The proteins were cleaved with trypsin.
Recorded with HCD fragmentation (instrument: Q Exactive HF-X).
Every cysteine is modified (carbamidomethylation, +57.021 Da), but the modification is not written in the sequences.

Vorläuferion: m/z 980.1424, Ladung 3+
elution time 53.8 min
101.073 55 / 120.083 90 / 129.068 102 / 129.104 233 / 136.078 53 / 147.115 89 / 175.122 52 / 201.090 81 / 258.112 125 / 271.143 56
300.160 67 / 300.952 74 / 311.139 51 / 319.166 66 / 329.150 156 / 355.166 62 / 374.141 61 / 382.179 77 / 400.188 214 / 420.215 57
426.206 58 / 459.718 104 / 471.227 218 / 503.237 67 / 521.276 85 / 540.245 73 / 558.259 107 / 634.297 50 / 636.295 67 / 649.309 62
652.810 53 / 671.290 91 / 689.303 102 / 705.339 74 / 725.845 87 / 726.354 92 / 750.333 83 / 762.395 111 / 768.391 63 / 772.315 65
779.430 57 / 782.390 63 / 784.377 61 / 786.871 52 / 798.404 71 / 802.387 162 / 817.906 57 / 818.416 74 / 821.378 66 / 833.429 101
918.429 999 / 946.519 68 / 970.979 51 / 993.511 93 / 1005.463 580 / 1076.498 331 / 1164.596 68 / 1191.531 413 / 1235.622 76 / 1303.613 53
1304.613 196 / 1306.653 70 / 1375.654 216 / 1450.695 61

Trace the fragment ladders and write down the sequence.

With m/z 980.1424 and charge 3+, the precursor has a neutral mass of 2937.405 Da.

y ions: C-terminus first, starting mass water plus a proton (19.018):
y1 147.115: +128.097 = K
y3 319.166: +172.051 = a gap that fits D + G (order open)
y4 420.215: +101.049 = T
y6 636.295: +216.080 = a gap that fits D + T, or E + S (order open)
y7 750.333: +114.038 = N
y8 821.378: +71.045 = A
y9 918.429: +97.051 = P
y10 1005.463: +87.034 = S
y11 1076.498: +71.035 = A
y12 1191.531: +115.033 = D
y13 1304.613: +113.082 = L/I
y14 1375.654: +71.041 = A
What is left from the last y ion to MH+: 1562.76 = a gap that this step does not resolve

b ladder as read from the N-terminus, with a proton (1.007) as the base:
b? 129.068: +128.061 = a gap that fits Q, or A + G (order open)
b? 258.112: +129.044 = E
b? 329.150: +71.038 = A
b? 400.188: +71.038 = A
b? 471.227: +71.039 = A
b? 558.259: +87.032 = S
b? 689.303: +131.044 = M
b? 802.387: +113.084 = L/I
b? 1303.613: +501.226 = a gap that this step does not resolve
b? 1450.695: +147.082 = F

b 1450.695 plus y 1375.654 differs from the neutral mass plus two protons by 113.07 = L/I

Reading, N- to C-terminus: [128.061]EAAASML[501.226]FLALDASPAN[216.080]T[172.051]K (unresolved stretches are given as masses). L is written for L/I.

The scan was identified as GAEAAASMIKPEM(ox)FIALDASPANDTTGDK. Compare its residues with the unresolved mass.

- GA: calculated 128.059, observed 128.061
- KPEM(ox): calculated 501.226, observed 501.226
- DT: calculated 216.075, observed 216.080
- GD: calculated 172.048, observed 172.051
Its calculated mass is 2937.374 Da, and the precursor gives 2937.405.

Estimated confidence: 99%
Peaks accounted for: y1+ (147.12); y3+ (319.17); y4+ (420.22); y6+ (636.30); y7+ (750.33); y8+ (821.38); y9+ (918.43); y9++ (459.72); y10+ (1005.46); y10++ (503.24); y11+ (1076.50); y12+ (1191.53); y13+ (1304.61); y13++ (652.81); y14+ (1375.65); y16++ (818.42); b2+ (129.07); b3+ (258.11); b4+ (329.15); b5+ (400.19); b6+ (471.23); b7+ (558.26); b8+ (689.30); b9+ (802.39); b13+ (1303.61); b14+ (1450.70); b14++ (725.85); b15++ (782.39); b16++ (817.91); y1-H2O+ (129.10); b4-H2O+ (311.14); b5-H2O+ (382.18); b7-H2O+ (540.25); b8-H2O+ (671.29); b9-H2O+ (784.38); a2+ (101.07); int. AE (201.09); int. ALD (300.16); int. PEM(ox) (374.14); int. PEM(ox)FI (634.30); int. PEM(ox)FIA (705.34); imm. F (120.08)